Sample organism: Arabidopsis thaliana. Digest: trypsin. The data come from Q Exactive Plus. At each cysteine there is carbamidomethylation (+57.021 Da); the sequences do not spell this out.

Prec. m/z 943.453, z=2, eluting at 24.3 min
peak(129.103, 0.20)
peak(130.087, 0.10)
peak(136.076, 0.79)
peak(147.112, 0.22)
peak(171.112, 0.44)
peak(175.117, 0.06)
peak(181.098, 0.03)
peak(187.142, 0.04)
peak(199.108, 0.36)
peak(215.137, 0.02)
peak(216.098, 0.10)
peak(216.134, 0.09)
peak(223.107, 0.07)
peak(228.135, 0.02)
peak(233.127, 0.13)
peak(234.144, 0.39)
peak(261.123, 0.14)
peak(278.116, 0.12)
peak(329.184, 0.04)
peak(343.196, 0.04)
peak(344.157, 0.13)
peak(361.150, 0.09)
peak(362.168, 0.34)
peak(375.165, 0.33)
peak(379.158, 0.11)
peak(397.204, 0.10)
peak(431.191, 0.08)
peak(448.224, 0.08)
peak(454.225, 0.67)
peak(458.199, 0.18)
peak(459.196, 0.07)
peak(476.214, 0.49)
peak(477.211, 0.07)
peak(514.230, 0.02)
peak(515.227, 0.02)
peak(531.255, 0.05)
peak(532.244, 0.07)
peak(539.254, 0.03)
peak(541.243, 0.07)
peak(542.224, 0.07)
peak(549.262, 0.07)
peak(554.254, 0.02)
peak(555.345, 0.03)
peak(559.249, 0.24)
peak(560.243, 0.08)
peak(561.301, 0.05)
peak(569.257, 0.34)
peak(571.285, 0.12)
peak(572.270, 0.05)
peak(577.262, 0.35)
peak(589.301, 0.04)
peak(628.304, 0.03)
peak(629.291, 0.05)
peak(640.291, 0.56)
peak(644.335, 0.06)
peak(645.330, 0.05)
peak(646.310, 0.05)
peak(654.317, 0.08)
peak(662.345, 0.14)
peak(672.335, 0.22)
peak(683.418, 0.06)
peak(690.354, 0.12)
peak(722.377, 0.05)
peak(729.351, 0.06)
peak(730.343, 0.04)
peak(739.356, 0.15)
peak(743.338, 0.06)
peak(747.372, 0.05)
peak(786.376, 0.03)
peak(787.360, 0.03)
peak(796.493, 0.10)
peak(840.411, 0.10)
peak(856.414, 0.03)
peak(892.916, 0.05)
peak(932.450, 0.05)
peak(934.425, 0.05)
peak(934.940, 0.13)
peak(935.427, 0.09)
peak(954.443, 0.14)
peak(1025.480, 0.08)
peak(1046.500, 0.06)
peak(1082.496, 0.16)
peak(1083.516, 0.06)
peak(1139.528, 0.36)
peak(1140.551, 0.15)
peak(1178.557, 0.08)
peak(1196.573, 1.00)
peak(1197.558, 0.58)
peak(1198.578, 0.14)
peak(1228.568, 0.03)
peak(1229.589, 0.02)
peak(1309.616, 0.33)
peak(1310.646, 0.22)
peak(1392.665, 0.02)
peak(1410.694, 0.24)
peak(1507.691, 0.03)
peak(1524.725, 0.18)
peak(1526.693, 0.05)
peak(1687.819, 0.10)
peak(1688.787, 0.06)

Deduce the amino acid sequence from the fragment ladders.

For precursor m/z 943.453 and charge 2+: neutral mass 1884.891 Da.

y ions in order from the C-terminus, measured from water plus a proton (19.018):
y1 147.112: +128.094 = K
y2 234.144: +87.032 = S
y3 397.204: +163.060 = Y
y4 454.225: +57.021 = G
y5 569.257: +115.032 = D
y6 640.291: +71.034 = A
y7 739.356: +99.065 = V
y8 840.411: +101.055 = T
y9 954.443: +114.032 = N
y10 1025.480: +71.037 = A
y11 1082.496: +57.016 = G
y12 1139.528: +57.032 = G
y14 1309.616: +170.088 = a gap that may be A + V, or G + L/I (this step gives no order)
y16 1524.725: +215.109 = a gap that may be K + S, or N + T, or Q + S (this step gives no order)
The last y ion falls 361.17 short of MH+, which corresponds to a stretch of undetermined residues

The b-ion series, read from the N-terminus, with a start of 1.007 (one proton):
b2 199.108: +198.101 = a gap that may be P + T (this step gives no order)
b3 362.168: +163.060 = Y
b4 476.214: +114.046 = N
b5 577.262: +101.048 = T
b6 690.354: +113.092 = L/I
b7 747.372: +57.018 = G
b? 932.450: +185.078 = a gap that may be A + N, or G + Q (this step gives no order)
b? 1046.500: +114.050 = N

So far the sequence reads <198.101>YNTLGGGANTVADGYSK, with masses in place of the unread parts. Mass does not tell L from I, so L stands for either.

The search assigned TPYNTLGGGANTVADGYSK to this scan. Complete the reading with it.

198.101 Da is TP, whose residues add up to 198.100.
The whole peptide comes to 1884.885 Da, against 1884.891 measured.

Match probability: 99%
Peak identities:
* 1196.573 = y13
* 136.076 = imm Y
* 454.225 = y4
* 640.291 = y6
* 476.214 = b4
* 171.112 = a2
* 234.144 = y2
* 199.108 = b2
* 1139.528 = y12
* 577.262 = b5
* 569.257 = y5
* 362.168 = b3
* 375.165 = int PYN
* 1309.616 = y14
* 559.249 = b5-18
* 1410.694 = y15
* 672.335 = b6-18
* 147.112 = y1
* 129.103 = y1-18
* 1524.725 = y16
* 458.199 = b4-18
* 1082.496 = y11
* 739.356 = y7
* 662.345 = a6
* 954.443 = y9
* 261.123 = int PY
* 344.157 = b3-18
* 934.940 = p-17^2+
* 233.127 = int PY-28
* 278.116 = int YN
* 690.354 = b6
* 379.158 = int YNT
* 840.411 = y8
* 1687.819 = y17
* 130.087 = y1-17
* 397.204 = y3
* 216.098 = int NT
* 361.150 = int YNT-18
* 216.134 = y2-18
* 1025.480 = y10
* 1178.557 = y13-18
* 560.243 = b5-17
* 459.196 = b4-17
* 549.262 = a5
* 729.351 = b7-18
* 1046.500 = b11
* 747.372 = b7
* 932.450 = b10
* 646.310 = y14-18^2+
* 892.916 = y18^2+
* 187.142 = int TL-28
* 730.343 = b7-17
* 786.376 = b8-18
* 1507.691 = y16-17
* 787.360 = b8-17
* 181.098 = b2-18
* 1392.665 = y15-18
* 215.137 = int TL
* 228.135 = int LGG
* 1229.589 = b13-17